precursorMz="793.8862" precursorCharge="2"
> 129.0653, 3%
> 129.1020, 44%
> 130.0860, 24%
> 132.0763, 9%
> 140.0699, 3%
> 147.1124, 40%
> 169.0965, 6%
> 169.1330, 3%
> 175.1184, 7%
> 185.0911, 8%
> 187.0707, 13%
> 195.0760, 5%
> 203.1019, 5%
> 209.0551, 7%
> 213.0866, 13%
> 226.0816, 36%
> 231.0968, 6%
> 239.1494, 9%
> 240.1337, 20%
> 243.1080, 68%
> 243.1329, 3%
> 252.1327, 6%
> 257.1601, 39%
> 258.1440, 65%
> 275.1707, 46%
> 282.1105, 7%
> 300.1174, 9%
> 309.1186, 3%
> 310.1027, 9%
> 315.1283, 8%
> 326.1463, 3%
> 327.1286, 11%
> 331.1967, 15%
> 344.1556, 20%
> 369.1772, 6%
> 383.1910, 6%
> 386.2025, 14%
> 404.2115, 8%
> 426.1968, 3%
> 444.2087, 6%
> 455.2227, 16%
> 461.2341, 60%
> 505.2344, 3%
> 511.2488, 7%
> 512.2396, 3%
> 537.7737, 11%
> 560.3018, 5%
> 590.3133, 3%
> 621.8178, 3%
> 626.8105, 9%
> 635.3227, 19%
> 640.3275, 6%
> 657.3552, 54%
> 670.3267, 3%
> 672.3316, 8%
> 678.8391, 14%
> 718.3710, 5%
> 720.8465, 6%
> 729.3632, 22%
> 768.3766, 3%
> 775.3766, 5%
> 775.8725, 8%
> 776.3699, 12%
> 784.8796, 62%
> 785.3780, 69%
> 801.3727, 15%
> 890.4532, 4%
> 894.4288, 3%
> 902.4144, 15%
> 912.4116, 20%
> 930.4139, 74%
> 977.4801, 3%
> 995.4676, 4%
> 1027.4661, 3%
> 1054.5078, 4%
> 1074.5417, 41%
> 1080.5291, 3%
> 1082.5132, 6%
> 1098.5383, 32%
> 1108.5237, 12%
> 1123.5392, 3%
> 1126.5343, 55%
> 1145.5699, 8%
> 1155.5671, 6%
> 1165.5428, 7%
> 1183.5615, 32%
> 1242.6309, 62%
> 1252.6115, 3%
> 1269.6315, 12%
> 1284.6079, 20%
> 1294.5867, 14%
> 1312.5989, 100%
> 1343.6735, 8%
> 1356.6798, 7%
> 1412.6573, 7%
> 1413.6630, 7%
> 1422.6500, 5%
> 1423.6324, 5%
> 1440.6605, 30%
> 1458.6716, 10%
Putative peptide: ETSPTREEPVGEQK
How sure: almost certain, 99%
Elemental formula: C65H107N19O27 | Mass error: -0.3 ppm | Share of listed intensity explained: 71% | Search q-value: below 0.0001 | Neutral mass: 1585.758 Da | Order not fixed by the main ion series: P4-R6
Peak identities: 147.1124 is y1+; 275.1707 is y2+; 404.2115 is y3+; 461.2341 is y4+; 560.3018 is y5+; 657.3552 is y6+; 1269.6315 is y11+; 635.3227 is y11++; 1356.6798 is y12+; 678.8391 is y12++; 729.3632 is y13++; 231.0968 is b2+; 672.3316 is b6+; 801.3727 is b7+; 930.4139 is b8+; 1027.4661 is b9+; 1126.5343 is b10+; 1183.5615 is b11+; 1312.5989 is b12+; 1440.6605 is b13+; 129.1020 is y1-H2O+; 130.0860 is y1-NH3+; 257.1601 is y2-H2O+; 258.1440 is y2-NH3+; 386.2025 is y3-H2O+; 444.2087 is y4-NH3+; 640.3275 is y6-NH3+; 1054.5078 is y9-NH3+; 1155.5671 is y10-NH3+; 1252.6115 is y11-NH3+; 626.8105 is y11-NH3++; 670.3267 is y12-NH3++; 213.0866 is b2-H2O+; 300.1174 is b3-H2O+; 912.4116 is b8-H2O+; 505.2344 is b9-H2O++; 1108.5237 is b10-H2O+; 1165.5428 is b11-H2O+; 1294.5867 is b12-H2O+; 1422.6500 is b13-H2O+; 1423.6324 is b13-NH3+; 203.1019 is a2+; 902.4144 is a8+; 1098.5383 is a10+; 1284.6079 is a12+; 1412.6573 is a13+; 784.8796 is p-H2O++; 785.3780 is p-NH3++; 185.0911 is int(SP); 187.0707 is int(GE); 315.1283 is int(GEQ); 383.1910 is int(EPVG); 511.2488 is int(PVGEQ); 1413.6630 is a13+ M+1

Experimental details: Organisms in this study: Macaca mulatta and Rattus norvegicus. Experimental condition: material: dorsolateral prefrontal cortex; time: 19.5 years of age; age group: aged, low tau phosphorylation; extract: heat-stable fraction, total lysate (unenriched). Enzyme used for proteolysis: trypsin. The spectra were recorded on Q Exactive.